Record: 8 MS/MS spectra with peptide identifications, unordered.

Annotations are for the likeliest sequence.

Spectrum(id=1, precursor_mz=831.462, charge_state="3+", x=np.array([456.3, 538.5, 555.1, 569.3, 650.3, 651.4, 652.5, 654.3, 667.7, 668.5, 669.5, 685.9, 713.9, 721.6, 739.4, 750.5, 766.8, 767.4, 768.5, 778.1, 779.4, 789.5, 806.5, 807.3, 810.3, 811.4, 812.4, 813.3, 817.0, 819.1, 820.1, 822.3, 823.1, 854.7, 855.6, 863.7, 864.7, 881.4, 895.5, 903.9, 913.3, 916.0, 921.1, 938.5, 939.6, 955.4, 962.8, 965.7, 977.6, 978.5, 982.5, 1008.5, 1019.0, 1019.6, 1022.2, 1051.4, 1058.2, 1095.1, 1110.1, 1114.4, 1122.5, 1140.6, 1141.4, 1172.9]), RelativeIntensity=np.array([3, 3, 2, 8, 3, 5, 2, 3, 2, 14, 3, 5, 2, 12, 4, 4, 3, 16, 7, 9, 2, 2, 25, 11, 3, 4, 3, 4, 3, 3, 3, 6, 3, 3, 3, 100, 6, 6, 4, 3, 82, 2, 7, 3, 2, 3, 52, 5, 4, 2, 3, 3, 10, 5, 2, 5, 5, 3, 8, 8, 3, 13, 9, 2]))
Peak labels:
- 895.5: y9
- 1008.5: y10
- 685.9: y13++
- 721.6: y14++
- 778.1: y15++
- 863.7: y18++
- 913.3: y19++
- 1019.0: y21++
- 1140.6: y23++
- 456.3: b4
- 569.3: b5
- 668.5: b6
- 767.4: b7
- 881.4: b9
- 938.5: b10
- 1122.5: b12
- 650.3: b6-H2O
- 806.5: y16++ or b8-H2O
- 962.8: y20++ or b20++
- 768.5: b7 isotope
- 939.6: b10 isotope
Likeliest peptide: IVDQLVVGGGIANTFIAAQGHNIGK, probable

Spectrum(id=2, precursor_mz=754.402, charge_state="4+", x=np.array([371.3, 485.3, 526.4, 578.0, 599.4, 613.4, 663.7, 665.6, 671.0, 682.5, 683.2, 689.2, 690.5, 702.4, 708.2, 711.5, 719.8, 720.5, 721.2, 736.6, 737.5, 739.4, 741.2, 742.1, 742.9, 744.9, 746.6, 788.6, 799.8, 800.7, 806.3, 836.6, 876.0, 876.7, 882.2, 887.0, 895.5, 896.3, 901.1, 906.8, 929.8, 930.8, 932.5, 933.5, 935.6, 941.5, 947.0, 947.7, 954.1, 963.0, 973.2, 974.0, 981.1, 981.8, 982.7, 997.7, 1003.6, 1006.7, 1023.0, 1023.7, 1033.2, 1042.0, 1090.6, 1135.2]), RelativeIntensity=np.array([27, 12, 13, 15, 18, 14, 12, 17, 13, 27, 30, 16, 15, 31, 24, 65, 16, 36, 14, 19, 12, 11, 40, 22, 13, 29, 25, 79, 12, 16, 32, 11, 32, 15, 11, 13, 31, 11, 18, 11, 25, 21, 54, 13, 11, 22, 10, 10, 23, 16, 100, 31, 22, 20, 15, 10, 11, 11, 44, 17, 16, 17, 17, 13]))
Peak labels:
- 371.3: y3
- 485.3: y4
- 599.4: y5
- 746.6: y6
- 932.5: y8
- 1003.6: y9
- 1090.6: y10
- 702.4: y13++
- 788.6: y15++
- 895.5: y17++
- 578.0: b12++
- 613.4: b13++
- 720.5: b15++
- 806.3: b17++
- 1006.7: b21++
- 1042.0: b22++
- 1135.2: b24++
- 711.5: b15-H2O++
- 933.5: y8 isotope
Likeliest peptide: ELTAGDKVGIAVATIATDVVSAGEFNNPVR, probable

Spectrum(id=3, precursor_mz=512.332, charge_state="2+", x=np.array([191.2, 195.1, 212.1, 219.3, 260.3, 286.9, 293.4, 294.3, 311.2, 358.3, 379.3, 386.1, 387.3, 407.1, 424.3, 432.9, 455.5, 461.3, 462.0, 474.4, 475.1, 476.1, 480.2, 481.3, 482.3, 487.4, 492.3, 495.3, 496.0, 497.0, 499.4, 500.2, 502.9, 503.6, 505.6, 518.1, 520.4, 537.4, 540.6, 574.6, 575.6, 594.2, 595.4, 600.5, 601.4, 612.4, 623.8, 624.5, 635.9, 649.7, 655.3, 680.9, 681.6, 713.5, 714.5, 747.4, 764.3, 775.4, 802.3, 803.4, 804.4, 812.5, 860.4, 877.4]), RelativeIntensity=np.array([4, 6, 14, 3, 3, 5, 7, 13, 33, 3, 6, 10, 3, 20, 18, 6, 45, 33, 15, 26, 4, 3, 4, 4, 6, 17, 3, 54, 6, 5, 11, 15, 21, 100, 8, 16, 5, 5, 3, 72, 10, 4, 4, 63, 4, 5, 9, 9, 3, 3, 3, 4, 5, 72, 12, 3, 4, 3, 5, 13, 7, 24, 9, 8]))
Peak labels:
- 260.3: y2
- 487.4: y4
- 600.5: y5
- 713.5: y6
- 812.5: y7
- 407.1: y7++
- 455.5: y8++
- 212.1: b2
- 311.2: b3
- 424.3: b4
- 537.4: b5
- 195.1: b2-NH3
- 294.3: b3-NH3
- 520.4: b5-NH3
- 747.4: b7-NH3
- 503.6: precursor-H2O++
- 601.4: y5 isotope
- 714.5: y6 isotope
Likeliest peptide: NPVIINILK, secure

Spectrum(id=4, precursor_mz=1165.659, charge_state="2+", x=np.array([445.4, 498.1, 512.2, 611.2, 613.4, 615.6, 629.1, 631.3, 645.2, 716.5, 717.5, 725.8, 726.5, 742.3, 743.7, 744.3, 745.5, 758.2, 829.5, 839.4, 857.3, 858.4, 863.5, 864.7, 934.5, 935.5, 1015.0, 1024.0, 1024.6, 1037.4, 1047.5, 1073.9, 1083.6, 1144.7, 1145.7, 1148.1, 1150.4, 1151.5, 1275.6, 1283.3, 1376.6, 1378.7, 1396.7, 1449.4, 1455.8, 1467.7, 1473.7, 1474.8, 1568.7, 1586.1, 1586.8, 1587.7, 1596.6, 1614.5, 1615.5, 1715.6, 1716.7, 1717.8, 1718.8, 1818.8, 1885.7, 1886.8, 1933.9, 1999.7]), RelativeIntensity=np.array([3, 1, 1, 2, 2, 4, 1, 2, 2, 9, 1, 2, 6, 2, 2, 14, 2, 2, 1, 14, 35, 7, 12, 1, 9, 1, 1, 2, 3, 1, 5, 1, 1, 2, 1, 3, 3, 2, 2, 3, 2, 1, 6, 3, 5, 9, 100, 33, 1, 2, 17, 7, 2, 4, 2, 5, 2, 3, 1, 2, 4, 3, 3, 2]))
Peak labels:
- 445.4: y4
- 716.5: y7
- 863.5: y8
- 934.5: y9
- 1047.5: y10
- 1473.7: y14
- 1586.8: y15
- 1717.8: y16
- 1933.9: y18
- 1024.0: y19++
- 613.4: b6
- 744.3: b7
- 857.3: b8
- 1283.3: b12
- 1396.7: b13
- 1467.7: b14
- 1614.5: b15
- 1715.6: b16
- 1885.7: b18
- 1455.8: y14-H2O
- 726.5: b7-H2O
- 839.4: b8-H2O
- 1150.4: b11-H2O
- 717.5: y7 isotope
- 745.5: b7 isotope
- 858.4: b8 isotope
- 864.7: y8 isotope
- 935.5: y9 isotope
- 1151.5: b11-H2O isotope
- 1474.8: y14 isotope
- 1587.7: y15 isotope
- 1615.5: b15 isotope
- 1716.7: b16 isotope
- 1718.8: y16 isotope
- 1886.8: b18 isotope
Likeliest peptide: AIVIDTMLPTLDIAFTGLNIAK, secure

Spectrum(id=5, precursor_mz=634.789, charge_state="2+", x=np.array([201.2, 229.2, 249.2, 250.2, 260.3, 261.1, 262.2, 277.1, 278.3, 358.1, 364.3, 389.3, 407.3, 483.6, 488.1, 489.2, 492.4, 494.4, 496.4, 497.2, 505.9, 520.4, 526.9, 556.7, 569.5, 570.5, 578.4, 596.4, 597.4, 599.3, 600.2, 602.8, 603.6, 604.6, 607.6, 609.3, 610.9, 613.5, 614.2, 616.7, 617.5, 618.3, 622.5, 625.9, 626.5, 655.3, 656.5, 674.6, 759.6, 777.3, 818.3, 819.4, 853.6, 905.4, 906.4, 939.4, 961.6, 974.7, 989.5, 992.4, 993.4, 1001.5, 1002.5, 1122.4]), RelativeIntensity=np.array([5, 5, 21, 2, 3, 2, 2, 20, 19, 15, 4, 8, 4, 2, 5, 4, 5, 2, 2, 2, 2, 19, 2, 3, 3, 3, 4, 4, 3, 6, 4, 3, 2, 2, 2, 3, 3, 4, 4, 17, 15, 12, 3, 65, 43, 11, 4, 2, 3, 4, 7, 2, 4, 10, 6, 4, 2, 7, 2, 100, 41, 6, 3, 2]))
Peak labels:
- 262.2: y2
- 492.4: y4
- 655.3: y5
- 818.3: y6
- 905.4: y7
- 992.4: y8
- 277.1: b2
- 364.3: b3
- 614.2: b5
- 777.3: b6
- 1122.4: b9
- 989.5: b8-H2O
- 249.2: a2
- 625.9: precursor-H2O++
- 656.5: y5 isotope
- 819.4: y6 isotope
- 906.4: y7 isotope
- 993.4: y8 isotope
Likeliest peptide: YLSSYYTEDK, secure

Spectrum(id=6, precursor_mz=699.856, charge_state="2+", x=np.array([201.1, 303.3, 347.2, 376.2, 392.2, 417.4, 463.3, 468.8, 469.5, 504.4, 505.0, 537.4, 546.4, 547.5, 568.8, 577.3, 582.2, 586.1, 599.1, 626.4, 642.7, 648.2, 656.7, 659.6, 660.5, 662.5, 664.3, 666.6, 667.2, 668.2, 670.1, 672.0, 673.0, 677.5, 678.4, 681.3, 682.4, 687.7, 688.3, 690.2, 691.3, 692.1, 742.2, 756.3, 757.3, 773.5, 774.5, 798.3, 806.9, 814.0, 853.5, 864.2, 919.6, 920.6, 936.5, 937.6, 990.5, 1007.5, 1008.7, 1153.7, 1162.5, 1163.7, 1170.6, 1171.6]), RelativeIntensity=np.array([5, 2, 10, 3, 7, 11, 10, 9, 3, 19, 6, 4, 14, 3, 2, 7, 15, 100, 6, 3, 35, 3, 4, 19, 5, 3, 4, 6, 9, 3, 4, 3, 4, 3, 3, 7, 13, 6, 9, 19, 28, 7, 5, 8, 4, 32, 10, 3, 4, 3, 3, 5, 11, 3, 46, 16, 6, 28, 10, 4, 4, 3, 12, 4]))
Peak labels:
- 303.3: y2
- 417.4: y3
- 546.4: y4
- 659.6: y5
- 773.5: y6
- 936.5: y7
- 468.8: y7++
- 1007.5: y8
- 504.4: y8++
- 1170.6: y9
- 586.1: y9++
- 642.7: y10++
- 392.2: b3
- 463.3: b4
- 626.4: b5
- 853.5: b7
- 919.6: y7-NH3
- 990.5: y8-NH3
- 1153.7: y9-NH3
- 201.1: a2
- 547.5: y4 isotope
- 660.5: y5 isotope
- 774.5: y6 isotope
- 920.6: y7-NH3 isotope
- 937.6: y7 isotope
- 1008.7: y8 isotope
- 1171.6: y9 isotope
Likeliest peptide: DIYAYNLENKR, secure

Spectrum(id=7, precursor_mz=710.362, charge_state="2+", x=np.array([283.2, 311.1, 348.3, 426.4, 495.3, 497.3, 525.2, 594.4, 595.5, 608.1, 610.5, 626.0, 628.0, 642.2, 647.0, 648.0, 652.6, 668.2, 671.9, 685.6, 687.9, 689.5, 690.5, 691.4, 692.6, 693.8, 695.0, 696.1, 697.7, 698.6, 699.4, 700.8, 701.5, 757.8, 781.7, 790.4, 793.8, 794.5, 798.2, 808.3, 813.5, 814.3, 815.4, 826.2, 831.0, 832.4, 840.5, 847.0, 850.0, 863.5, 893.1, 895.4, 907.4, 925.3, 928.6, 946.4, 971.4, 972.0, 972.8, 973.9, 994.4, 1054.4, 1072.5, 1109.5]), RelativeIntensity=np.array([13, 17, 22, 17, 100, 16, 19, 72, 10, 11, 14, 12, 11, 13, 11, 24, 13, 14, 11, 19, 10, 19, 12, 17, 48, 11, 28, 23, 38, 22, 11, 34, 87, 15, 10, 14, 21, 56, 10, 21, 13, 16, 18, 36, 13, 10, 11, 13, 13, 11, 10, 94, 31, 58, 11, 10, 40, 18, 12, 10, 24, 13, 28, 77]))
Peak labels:
- 348.3: y3
- 495.3: y4
- 594.4: y5
- 794.5: y7
- 895.4: y8
- 994.4: y9
- 1109.5: y10
- 311.1: b2
- 525.2: b4
- 826.2: b7
- 925.3: b8
- 1072.5: b9
- 608.1: b5-H2O
- 808.3: b7-H2O
- 907.4: b8-H2O
- 1054.4: b9-H2O
- 283.2: a2
- 701.5: precursor-H2O++
- 595.5: y5 isotope
Likeliest peptide: FYDVTSLVFNSK, secure

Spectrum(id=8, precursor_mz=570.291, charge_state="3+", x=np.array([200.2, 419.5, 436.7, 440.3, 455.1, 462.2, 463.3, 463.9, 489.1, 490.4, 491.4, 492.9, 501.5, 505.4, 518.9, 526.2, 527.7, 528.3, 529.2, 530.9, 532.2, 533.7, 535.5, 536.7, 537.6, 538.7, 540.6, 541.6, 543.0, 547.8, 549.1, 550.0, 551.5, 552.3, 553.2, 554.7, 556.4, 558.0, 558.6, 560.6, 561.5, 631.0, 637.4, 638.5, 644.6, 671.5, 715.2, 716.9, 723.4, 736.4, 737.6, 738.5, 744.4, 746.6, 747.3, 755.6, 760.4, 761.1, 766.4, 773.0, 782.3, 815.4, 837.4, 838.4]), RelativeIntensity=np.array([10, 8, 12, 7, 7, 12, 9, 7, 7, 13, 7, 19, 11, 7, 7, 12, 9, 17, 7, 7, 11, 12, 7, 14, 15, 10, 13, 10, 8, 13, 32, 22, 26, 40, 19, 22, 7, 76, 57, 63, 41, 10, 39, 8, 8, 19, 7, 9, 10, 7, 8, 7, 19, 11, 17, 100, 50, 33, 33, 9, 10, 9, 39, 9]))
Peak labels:
- 490.4: y4
- 637.4: y5
- 766.4: y6
- 837.4: y7
- 419.5: y7++
- 492.9: y8++
- 671.5: y12++
- 755.6: y14++
- 200.2: b2
- 436.7: b9++
- 536.7: b11++
- 782.3: b15++
- 773.0: b15-H2O++
- 638.5: y5 isotope
- 838.4: y7 isotope
Likeliest peptide: AKPATAANM[+15.9949]AEFETIK, secure

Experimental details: Species listed for the study: Bathymodiolus thermophilus and Bathymodiolus azoricus. Digestion: trypsin. The fragment scans are low resolution (about ±0.5 m/z).